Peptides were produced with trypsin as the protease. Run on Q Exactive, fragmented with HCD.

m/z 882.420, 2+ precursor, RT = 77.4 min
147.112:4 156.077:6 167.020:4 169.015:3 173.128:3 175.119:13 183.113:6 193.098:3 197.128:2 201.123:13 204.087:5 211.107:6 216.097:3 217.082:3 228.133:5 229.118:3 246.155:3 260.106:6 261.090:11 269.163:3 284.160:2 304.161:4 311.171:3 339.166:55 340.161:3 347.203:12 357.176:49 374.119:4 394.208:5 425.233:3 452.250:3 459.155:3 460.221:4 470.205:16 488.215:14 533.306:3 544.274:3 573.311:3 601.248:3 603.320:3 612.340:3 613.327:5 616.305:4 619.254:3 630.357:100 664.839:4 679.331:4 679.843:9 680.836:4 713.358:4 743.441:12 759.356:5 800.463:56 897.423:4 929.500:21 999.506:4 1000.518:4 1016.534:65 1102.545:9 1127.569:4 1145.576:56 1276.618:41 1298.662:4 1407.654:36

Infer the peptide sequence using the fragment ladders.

A neutral mass of 1762.825 Da follows from the precursor at m/z 882.420 with charge 2+.

y ions read from the C-terminal end; the starting point is water plus a proton (19.018):
y1 175.119: +156.101 = R
y2 246.155: +71.036 = A
y3 347.203: +101.048 = T
y5 533.306: +186.103 = tentatively S + V, order unknown
y6 630.357: +97.051 = P
y7 743.441: +113.084 = L/I
y8 800.463: +57.022 = G
y9 929.500: +129.037 = E
y10 1016.534: +87.034 = S
y11 1145.576: +129.042 = E
y12 1276.618: +131.042 = M
y13 1407.654: +131.036 = M
Delta (MH+ - last y): 356.18 = a gap (residues unknown)

b series | from N-terminus | start H+ (1.007):
b2 229.118: +228.111 = tentatively D + L/I, or E + V, or M + P, order unknown
b3 357.176: +128.058 = Q
b4 488.215: +131.039 = M
b5 619.254: +131.039 = M

These steps get as far as <228.111>QMMESEGLP<186.103>TAR, leaving the gaps open. Mass does not tell L from I, so L stands for either.

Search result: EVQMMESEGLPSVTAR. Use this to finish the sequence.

228.111: EV, 228.111 by calculation
186.103: SV, 186.100 by calculation
Total: 1762.823 Da calculated, 1762.825 Da from the precursor.

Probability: 99%
Fragment assignments:
175.12: y(1)
246.16: y(2)
347.20: y(3)
533.31: y(5)
630.36: y(6)
743.44: y(7)
800.46: y(8)
929.50: y(9)
1016.53: y(10)
1145.58: y(11)
1276.62: y(12)
1407.65: y(13)
229.12: b(2)
357.18: b(3)
488.22: b(4)
619.25: b(5)
612.34: y(6)-H2O
613.33: y(6)-NH3
999.51: y(10)-NH3
1127.57: y(11)-H2O
759.36: y(14)-H2O^2
211.11: b(2)-H2O
339.17: b(3)-H2O
470.21: b(4)-H2O
601.25: b(5)-H2O
201.12: a(2)
460.22: a(4)
217.08: int. ES
228.13: int. VQ
260.11: int. QM
261.09: int. ME
284.16: int. PSV
1000.52: y(10)-NH3+i